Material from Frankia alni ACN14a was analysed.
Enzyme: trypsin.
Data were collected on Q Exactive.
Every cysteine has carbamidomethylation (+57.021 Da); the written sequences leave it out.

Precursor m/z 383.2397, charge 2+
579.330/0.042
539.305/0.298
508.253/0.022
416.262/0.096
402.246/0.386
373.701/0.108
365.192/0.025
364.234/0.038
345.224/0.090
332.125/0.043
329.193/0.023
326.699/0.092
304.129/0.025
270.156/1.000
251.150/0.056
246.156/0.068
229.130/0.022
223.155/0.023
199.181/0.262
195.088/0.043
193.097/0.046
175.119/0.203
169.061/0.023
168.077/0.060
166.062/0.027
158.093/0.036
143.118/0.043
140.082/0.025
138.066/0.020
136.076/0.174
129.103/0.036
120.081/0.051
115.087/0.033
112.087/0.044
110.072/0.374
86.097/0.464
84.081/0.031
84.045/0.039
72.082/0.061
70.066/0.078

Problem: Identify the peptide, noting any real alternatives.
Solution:
- LIHGGLR, probability 99%

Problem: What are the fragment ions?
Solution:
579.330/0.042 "none"
539.305/0.298 "y5"
508.253/0.022 "none"
416.262/0.096 "none"
402.246/0.386 "y4"
373.701/0.108 "none"
365.192/0.025 "int IHGG"
364.234/0.038 "b3"
345.224/0.090 "y3"
332.125/0.043 "none"
329.193/0.023 "none"
326.699/0.092 "y6^2"
304.129/0.025 "none"
270.156/1.000 "y5^2"
251.150/0.056 "int IH"
246.156/0.068 "none"
229.130/0.022 "none"
223.155/0.023 "int IH-CO"
199.181/0.262 "a2"
195.088/0.043 "int HG"
193.097/0.046 "none"
175.119/0.203 "y1"
169.061/0.023 "none"
168.077/0.060 "none"
166.062/0.027 "none"
158.093/0.036 "y1-NH3"
143.118/0.043 "none"
140.082/0.025 "none"
138.066/0.020 "none"
136.076/0.174 "none"
129.103/0.036 "none"
120.081/0.051 "none"
115.087/0.033 "none"
112.087/0.044 "immonium R-NH3"
110.072/0.374 "immonium H"
86.097/0.464 "immonium L/I"
84.081/0.031 "none"
84.045/0.039 "none"
72.082/0.061 "none"
70.066/0.078 "none"

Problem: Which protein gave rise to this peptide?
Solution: Glycerol-3-phosphate dehydrogenase (FRAAL1569, Q0RQF1), residues 74 to 80.

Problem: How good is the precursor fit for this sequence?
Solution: Referenced to the computed m/z of 383.2401, the error is -1.1 ppm.